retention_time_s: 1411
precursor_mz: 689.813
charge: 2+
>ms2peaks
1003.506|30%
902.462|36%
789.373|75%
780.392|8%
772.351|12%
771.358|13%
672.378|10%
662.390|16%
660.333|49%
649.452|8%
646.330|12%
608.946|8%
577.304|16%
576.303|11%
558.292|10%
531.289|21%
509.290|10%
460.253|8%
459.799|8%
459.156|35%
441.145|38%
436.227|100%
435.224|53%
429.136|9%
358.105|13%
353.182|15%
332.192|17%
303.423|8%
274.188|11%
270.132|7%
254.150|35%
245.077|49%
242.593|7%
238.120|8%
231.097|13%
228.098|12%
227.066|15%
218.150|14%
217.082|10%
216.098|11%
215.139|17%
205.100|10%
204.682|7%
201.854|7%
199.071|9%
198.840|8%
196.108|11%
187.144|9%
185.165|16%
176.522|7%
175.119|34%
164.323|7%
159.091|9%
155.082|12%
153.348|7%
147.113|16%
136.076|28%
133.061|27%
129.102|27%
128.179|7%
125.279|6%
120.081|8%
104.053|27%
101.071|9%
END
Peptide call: EDMTLEEAQNAK
ID confidence: almost certain, 99%
PTMs: none
Monoisotopic mass: 1377.6082 Da
Backbone bonds with an ion: 10 of 11
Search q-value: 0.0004
Protein match: S-adenosylmethionine-dependent methyltransferase UmaA (umaA, Q6MX39)
Position in protein: 40-51
Species: Mycobacterium tuberculosis
Peaks accounted for: 101.071 [Q immonium], 104.053 [M immonium], 129.102 [y1-H2O+], 147.113 [y1+], 217.082 [a2+], 218.150 [y2+], 227.066 [b2-H2O+], 245.077 [b2+], 332.192 [y3+], 358.105 [b3-H2O+], 459.156 [b4-H2O+], 460.253 [y4+], 531.289 [y5+], 660.333 [y6+], 771.358 [y7-H2O+], 772.351 [y7-NH3+], 789.373 [y7+], 902.462 [y8+], 1003.506 [y9+]

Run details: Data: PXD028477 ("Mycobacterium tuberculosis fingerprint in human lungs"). The study's record names Homo sapiens and Mycobacterium tuberculosis H37Rv. Sample details: material: exhaled breath condensate; extract: total protein, trypsin digest. The peptides result from digestion with trypsin. The experiment used Q Exactive HF-X as its mass spectrometer.